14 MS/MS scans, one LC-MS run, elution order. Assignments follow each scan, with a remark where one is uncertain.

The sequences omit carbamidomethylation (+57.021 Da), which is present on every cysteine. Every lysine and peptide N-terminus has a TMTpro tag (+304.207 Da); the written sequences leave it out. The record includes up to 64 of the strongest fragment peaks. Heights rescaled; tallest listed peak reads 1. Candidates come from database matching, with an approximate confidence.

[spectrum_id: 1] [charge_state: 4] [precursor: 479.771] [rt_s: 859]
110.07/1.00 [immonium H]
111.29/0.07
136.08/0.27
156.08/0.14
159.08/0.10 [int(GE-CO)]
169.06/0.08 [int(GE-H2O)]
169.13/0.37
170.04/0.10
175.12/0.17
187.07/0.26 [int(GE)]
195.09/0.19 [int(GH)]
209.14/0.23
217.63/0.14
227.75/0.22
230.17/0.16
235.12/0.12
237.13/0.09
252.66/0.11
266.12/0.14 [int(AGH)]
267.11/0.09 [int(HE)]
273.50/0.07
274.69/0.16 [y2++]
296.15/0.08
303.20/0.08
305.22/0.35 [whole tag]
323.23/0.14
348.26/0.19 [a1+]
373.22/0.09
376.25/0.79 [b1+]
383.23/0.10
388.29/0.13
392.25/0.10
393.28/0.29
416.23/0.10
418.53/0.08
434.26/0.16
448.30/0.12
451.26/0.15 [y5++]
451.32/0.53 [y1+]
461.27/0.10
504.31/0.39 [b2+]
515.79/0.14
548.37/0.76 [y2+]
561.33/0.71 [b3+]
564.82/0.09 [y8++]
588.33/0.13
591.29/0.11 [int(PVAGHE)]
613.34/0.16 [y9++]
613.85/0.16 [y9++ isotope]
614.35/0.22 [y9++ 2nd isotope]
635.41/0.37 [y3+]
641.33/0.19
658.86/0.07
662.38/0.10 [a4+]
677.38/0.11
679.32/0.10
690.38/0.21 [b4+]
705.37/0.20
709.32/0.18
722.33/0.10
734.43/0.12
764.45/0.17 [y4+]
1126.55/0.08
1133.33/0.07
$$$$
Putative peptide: AQGEPVAGHESPK picked at isotope +1
Match probability: 99%
Alternatives: none found
Modified residues: only the fixed ones; Protein's organism: Homo sapiens; Neutral mass: 1915.055 Da (M+1 peak)

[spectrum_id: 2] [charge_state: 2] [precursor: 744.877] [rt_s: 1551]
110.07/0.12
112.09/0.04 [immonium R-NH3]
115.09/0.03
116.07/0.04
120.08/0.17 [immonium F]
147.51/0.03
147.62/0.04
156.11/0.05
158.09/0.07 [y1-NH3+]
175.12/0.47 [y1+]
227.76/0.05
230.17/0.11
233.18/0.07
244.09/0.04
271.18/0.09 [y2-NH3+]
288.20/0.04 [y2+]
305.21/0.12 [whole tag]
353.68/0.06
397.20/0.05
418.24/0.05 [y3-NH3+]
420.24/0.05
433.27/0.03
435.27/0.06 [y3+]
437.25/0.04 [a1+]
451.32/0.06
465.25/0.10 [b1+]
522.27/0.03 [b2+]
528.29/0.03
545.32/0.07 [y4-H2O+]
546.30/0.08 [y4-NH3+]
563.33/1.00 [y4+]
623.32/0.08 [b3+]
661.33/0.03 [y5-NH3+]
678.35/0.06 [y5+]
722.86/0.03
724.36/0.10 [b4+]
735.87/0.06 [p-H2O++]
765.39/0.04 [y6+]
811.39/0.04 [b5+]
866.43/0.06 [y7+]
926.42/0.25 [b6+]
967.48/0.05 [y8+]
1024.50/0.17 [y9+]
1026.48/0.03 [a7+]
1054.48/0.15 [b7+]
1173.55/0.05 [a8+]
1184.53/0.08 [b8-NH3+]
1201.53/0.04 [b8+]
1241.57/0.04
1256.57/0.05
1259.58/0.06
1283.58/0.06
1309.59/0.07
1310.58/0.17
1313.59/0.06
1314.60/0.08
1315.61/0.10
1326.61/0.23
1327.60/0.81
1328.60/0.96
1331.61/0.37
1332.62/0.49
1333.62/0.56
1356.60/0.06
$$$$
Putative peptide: CGTTSDQFLR
Match probability: 99%
Alternatives: none found
Modified residues: only the fixed ones; Protein's organism: Homo sapiens; Neutral mass: 1487.739 Da

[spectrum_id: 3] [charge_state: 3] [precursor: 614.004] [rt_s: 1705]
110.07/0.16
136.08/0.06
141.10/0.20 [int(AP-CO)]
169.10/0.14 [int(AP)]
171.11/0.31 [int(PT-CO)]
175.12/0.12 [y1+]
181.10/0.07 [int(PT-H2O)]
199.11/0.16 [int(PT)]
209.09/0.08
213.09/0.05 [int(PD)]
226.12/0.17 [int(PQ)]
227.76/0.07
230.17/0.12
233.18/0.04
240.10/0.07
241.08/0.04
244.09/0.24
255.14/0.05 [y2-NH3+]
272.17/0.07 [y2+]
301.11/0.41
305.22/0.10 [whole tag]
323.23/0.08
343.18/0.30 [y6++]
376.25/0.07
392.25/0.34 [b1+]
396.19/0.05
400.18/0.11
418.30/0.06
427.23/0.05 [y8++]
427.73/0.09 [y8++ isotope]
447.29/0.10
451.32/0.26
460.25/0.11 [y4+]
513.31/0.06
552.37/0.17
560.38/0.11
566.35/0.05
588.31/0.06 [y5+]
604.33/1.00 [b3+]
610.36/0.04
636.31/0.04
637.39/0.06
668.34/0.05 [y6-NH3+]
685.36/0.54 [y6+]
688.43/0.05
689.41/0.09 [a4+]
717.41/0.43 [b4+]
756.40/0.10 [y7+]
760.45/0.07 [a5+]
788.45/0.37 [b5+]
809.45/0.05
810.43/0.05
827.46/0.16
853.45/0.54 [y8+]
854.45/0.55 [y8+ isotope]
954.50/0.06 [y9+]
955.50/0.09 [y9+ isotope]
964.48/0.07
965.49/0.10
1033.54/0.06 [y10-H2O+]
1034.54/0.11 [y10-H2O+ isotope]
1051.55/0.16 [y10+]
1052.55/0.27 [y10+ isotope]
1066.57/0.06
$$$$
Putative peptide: SPDLAPTPAPQSTPR picked at isotope +1
Match probability: 99%
Alternatives: none found
Modified residues: only the fixed ones; Protein's organism: Homo sapiens; Neutral mass: 1838.990 Da (M+1 peak)

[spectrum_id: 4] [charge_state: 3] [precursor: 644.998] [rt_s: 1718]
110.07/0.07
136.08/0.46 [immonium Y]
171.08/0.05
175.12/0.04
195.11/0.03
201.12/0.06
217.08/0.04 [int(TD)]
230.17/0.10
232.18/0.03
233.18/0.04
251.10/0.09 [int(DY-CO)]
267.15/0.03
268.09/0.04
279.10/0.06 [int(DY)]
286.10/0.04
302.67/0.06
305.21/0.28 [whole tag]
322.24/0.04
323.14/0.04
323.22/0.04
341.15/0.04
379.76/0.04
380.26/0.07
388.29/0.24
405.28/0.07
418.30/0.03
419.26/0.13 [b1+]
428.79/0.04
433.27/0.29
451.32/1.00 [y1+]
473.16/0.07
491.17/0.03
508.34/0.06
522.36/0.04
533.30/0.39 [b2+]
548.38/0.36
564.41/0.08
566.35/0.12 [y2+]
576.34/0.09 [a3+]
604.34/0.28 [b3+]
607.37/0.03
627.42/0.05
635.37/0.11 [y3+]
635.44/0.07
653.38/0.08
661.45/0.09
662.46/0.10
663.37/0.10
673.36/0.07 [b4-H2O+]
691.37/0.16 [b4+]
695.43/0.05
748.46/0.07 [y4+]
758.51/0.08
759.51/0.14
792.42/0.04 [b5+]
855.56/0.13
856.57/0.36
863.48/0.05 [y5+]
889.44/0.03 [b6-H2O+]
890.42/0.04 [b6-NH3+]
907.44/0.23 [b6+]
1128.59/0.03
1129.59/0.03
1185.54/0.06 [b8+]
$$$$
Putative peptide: NNASTDYDLS(-18.01)DK
Match probability: 75%
Alternatives: none found
Neutral mass: 1931.972 Da

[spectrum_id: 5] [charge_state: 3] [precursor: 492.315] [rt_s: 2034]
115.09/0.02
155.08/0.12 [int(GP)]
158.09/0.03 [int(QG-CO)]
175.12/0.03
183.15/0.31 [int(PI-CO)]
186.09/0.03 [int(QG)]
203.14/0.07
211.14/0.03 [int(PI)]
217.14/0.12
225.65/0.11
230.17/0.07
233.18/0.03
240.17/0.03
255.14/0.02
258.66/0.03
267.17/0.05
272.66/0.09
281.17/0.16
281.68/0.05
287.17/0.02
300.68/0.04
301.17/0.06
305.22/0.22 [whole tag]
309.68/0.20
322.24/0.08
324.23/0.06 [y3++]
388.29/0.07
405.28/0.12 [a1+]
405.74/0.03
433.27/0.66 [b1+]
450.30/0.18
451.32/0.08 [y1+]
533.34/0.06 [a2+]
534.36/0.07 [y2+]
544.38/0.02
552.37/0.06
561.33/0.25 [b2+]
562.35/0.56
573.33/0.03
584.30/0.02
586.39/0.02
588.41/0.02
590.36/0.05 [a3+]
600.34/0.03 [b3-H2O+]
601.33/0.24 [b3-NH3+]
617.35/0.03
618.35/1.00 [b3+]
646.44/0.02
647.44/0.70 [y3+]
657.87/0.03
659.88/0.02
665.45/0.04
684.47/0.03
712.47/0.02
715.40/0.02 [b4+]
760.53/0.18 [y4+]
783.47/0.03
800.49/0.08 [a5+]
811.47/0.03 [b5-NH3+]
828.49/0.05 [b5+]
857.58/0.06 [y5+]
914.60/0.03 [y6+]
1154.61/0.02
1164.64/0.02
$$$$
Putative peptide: QQGPILT(-18.01)K
Match probability: 70%
Alternatives: none found
Neutral mass: 1473.923 Da

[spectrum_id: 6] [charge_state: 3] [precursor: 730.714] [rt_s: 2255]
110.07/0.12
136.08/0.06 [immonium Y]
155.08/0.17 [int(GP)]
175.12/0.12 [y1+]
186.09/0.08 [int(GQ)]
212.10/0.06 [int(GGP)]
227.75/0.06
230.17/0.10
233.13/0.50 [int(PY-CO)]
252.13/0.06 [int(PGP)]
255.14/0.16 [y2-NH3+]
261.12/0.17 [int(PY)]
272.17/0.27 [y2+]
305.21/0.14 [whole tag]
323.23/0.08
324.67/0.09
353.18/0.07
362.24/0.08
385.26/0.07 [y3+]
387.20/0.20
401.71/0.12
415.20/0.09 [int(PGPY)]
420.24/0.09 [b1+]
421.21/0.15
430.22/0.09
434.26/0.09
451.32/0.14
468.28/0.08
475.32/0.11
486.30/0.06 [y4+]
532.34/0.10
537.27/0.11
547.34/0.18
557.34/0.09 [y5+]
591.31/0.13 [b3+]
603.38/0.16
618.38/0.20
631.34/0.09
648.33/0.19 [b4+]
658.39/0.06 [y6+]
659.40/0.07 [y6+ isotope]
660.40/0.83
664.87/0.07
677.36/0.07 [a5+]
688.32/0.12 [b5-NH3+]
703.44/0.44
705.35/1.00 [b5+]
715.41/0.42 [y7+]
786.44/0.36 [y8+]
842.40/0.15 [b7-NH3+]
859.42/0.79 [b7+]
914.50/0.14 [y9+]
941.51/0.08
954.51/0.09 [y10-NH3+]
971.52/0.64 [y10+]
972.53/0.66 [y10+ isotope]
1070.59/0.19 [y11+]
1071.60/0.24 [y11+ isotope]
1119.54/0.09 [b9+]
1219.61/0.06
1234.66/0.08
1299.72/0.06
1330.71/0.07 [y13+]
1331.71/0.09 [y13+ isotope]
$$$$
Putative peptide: N(+0.98)GNGGPGPYVGQAGTATLPR picked at isotope +1
Match probability: 75%
Alternatives: NGN(+0.98)GGPGPYVGQAGTATLPR picked at isotope +1, 15%
Protein's organism: Homo sapiens; Neutral mass: 2189.120 Da (M+1 peak)

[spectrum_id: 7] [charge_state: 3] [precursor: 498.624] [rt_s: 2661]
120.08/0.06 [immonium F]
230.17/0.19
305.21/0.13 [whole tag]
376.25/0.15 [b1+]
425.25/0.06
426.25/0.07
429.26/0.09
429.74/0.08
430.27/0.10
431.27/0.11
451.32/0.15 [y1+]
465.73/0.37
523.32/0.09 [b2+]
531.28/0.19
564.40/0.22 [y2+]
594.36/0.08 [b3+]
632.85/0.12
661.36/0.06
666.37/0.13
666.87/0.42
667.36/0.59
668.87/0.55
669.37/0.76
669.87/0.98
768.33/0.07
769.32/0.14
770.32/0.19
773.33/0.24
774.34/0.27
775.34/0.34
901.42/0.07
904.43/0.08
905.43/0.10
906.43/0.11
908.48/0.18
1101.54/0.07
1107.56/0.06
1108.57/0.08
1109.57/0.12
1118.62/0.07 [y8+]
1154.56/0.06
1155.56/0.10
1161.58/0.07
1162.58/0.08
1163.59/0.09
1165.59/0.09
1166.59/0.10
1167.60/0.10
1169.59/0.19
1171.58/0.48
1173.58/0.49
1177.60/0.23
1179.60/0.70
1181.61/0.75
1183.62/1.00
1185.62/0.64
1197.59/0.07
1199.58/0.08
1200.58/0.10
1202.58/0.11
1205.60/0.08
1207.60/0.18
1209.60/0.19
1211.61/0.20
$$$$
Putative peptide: AFAAGADIK with a sodium ion in place of a proton (+21.982 Da); the site is not settled
Match probability: 40%
Alternatives: none found
Neutral mass: 1492.850 Da

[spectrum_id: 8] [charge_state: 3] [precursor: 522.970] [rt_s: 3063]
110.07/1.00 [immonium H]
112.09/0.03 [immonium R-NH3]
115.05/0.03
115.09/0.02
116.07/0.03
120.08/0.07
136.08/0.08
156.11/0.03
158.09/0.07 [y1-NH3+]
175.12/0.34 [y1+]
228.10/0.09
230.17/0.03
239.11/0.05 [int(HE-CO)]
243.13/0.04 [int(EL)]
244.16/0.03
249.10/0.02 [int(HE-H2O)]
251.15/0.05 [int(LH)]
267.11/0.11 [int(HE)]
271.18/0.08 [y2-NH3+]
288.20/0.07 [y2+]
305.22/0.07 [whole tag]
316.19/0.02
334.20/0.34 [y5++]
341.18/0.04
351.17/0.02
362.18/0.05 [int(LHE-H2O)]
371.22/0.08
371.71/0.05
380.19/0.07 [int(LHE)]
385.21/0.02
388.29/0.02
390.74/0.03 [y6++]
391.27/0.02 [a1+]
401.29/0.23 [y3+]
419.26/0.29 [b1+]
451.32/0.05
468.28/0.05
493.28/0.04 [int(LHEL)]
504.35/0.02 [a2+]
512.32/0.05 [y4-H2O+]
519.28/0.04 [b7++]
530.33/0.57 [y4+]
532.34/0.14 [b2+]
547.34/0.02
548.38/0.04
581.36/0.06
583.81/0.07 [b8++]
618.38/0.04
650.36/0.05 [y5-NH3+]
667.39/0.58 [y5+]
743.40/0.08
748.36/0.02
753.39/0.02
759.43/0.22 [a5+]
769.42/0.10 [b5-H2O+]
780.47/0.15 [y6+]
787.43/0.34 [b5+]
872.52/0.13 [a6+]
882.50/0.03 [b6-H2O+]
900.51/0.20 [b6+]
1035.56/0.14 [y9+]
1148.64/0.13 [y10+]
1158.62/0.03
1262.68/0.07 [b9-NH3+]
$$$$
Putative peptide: NLN(-17.03)GTLHELLR
Match probability: 70%
Alternatives: none found
Neutral mass: 1565.888 Da

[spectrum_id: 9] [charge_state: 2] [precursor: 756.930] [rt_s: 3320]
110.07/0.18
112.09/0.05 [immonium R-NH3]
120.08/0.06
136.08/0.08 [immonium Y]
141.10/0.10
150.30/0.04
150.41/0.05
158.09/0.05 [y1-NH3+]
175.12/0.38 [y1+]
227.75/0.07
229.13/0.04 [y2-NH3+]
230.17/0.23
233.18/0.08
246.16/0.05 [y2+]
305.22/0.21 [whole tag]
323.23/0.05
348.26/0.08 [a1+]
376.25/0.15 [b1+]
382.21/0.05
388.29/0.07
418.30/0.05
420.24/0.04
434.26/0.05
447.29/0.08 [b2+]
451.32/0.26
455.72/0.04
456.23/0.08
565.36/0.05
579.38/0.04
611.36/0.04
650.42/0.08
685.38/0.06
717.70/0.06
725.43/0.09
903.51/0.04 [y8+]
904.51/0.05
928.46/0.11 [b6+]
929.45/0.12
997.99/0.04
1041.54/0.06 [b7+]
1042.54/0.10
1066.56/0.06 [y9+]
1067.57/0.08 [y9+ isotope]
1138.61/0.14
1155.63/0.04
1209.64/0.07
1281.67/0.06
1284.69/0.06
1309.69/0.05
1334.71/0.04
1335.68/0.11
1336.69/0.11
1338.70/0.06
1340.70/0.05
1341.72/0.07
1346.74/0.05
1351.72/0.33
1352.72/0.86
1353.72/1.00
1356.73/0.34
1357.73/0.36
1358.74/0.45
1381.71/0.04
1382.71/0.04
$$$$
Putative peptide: AAYCTGLLLAR
Match probability: 90%
Alternatives: none found
Modified residues: only the fixed ones; Protein's organism: Homo sapiens; Neutral mass: 1511.845 Da

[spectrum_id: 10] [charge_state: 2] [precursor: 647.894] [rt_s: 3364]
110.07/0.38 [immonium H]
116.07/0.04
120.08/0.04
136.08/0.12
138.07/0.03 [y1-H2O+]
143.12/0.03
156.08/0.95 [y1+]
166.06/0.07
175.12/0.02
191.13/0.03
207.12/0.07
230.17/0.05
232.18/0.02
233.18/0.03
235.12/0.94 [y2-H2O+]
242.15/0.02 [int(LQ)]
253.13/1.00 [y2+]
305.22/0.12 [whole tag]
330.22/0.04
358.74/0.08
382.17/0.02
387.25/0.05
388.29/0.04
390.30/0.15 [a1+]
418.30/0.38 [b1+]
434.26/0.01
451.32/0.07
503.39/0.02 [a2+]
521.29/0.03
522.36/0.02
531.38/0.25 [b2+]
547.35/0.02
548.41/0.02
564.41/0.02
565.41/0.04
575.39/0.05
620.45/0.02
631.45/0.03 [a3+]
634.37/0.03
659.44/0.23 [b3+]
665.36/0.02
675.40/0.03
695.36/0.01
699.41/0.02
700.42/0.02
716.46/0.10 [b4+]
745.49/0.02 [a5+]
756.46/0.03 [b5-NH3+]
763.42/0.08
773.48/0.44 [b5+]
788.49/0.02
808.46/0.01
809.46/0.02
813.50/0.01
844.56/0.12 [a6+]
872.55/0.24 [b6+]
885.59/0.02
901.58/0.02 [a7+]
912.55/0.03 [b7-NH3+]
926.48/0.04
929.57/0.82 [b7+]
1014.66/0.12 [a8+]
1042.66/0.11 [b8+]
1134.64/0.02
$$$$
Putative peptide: ILQGGVGIPH
Match probability: 99%
Alternatives: none found
Modified residues: only the fixed ones; Neutral mass: 1293.773 Da

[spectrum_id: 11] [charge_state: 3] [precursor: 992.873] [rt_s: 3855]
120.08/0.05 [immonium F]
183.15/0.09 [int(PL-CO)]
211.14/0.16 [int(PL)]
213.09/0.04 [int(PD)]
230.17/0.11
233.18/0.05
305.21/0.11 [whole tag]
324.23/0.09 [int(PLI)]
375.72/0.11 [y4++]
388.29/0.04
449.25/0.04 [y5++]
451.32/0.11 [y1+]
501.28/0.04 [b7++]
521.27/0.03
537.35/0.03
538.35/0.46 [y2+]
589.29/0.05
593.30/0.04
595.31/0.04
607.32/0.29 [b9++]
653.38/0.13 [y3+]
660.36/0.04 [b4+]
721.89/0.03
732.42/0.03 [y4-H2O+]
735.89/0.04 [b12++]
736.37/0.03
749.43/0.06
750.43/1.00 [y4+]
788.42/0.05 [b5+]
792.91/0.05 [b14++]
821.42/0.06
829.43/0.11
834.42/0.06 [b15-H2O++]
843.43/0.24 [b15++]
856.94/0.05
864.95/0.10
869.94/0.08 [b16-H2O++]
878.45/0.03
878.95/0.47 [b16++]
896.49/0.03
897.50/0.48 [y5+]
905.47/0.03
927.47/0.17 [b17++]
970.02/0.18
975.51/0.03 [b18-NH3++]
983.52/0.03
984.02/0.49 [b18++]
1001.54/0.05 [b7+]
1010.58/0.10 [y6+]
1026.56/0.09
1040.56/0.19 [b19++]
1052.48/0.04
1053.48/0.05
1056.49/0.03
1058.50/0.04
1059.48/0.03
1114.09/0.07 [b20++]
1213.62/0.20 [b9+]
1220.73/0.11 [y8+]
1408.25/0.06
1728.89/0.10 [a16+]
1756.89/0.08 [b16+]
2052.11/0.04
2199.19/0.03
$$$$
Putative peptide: PGSNQGRPDGSLGGTAPLIFPDSK
Match probability: 99%
Alternatives: none found
Modified residues: only the fixed ones; Protein's organism: Homo sapiens; Neutral mass: 2975.597 Da

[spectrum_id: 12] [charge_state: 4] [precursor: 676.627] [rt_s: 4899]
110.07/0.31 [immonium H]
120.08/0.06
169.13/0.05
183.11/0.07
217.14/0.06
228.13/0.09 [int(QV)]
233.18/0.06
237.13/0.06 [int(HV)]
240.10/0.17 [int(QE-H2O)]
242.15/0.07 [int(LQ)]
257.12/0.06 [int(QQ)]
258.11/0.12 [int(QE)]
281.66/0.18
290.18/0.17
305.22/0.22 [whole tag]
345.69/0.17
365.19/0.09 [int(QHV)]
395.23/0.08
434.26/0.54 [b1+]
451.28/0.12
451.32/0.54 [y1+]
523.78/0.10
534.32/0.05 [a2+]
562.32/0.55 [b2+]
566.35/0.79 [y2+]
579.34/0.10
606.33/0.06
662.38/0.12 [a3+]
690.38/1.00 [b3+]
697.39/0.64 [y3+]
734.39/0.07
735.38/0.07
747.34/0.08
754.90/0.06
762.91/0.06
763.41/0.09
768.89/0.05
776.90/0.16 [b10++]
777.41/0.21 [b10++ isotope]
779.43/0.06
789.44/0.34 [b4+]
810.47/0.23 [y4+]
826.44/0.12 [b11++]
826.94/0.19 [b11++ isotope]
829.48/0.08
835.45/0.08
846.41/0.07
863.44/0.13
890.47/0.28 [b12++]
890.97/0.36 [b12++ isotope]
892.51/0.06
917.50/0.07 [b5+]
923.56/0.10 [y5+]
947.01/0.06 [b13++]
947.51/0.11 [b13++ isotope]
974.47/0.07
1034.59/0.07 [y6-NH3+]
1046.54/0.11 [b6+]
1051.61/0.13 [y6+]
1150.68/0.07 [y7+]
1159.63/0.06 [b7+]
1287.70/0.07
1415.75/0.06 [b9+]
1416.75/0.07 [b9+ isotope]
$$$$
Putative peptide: EQQVQELQQHVQLLMDK picked at isotope +1
Match probability: 99%
Alternatives: none found
Modified residues: only the fixed ones; Protein's organism: Homo sapiens; Neutral mass: 2702.479 Da (M+1 peak)

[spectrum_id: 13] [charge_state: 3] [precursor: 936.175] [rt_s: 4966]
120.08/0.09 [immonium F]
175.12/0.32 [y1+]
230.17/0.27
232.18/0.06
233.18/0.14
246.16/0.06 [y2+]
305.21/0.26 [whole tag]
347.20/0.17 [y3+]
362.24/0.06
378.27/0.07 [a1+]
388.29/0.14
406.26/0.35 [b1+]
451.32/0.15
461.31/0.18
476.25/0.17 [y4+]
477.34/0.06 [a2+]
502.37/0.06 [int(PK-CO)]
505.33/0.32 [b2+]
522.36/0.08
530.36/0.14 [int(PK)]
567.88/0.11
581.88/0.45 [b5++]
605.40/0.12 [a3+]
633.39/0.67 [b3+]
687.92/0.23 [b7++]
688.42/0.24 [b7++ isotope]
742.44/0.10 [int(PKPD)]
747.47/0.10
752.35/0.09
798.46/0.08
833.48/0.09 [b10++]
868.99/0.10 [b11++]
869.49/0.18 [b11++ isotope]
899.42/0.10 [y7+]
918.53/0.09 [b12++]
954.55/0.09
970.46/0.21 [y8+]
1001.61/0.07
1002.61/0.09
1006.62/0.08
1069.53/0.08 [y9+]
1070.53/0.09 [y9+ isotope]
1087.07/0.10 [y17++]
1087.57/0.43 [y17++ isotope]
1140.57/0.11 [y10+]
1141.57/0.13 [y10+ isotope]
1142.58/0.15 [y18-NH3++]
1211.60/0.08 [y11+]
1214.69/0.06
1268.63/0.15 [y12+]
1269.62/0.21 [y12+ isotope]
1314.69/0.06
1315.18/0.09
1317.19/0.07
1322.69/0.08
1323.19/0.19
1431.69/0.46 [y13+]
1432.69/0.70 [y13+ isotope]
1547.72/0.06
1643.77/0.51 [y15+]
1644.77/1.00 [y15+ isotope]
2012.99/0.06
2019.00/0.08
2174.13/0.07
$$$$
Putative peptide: TVQPKPDYGAAVAFFEETAR picked at isotope +1
Match probability: 99%
Alternatives: none found
Modified residues: only the fixed ones; Protein's organism: Homo sapiens; Neutral mass: 2805.503 Da (M+1 peak)

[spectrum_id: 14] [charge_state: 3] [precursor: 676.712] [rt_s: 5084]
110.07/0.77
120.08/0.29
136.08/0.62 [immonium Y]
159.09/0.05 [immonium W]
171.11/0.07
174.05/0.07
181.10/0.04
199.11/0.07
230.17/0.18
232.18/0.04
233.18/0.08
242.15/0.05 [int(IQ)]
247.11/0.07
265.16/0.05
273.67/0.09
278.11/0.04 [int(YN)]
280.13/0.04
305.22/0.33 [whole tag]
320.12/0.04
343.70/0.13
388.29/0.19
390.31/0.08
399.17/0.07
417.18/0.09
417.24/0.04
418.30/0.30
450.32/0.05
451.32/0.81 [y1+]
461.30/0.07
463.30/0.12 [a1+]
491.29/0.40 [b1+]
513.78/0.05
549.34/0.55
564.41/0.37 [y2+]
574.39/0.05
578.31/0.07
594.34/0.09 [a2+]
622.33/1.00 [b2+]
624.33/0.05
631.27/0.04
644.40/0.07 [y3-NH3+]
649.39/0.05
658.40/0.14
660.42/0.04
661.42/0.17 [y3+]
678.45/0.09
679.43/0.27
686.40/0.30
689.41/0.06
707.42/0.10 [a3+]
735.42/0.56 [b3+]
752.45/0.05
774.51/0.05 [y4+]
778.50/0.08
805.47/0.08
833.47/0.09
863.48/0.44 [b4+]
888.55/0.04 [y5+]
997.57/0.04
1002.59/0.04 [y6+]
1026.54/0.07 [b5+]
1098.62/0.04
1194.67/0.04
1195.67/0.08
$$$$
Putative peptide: WMIQYNNLN(-17.03)LK
Match probability: 70%
Alternatives: none found
Neutral mass: 2027.114 Da

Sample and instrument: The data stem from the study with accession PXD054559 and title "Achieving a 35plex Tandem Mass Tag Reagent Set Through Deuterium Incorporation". This sample is of Homo sapiens origin. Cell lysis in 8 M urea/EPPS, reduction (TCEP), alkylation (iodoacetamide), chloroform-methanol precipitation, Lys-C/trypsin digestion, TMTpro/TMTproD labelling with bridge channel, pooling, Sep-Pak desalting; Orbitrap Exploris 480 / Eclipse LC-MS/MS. Conditions of this sample: material: cells. Digestion of the proteins employed trypsin. Which fragmentation method? HCD.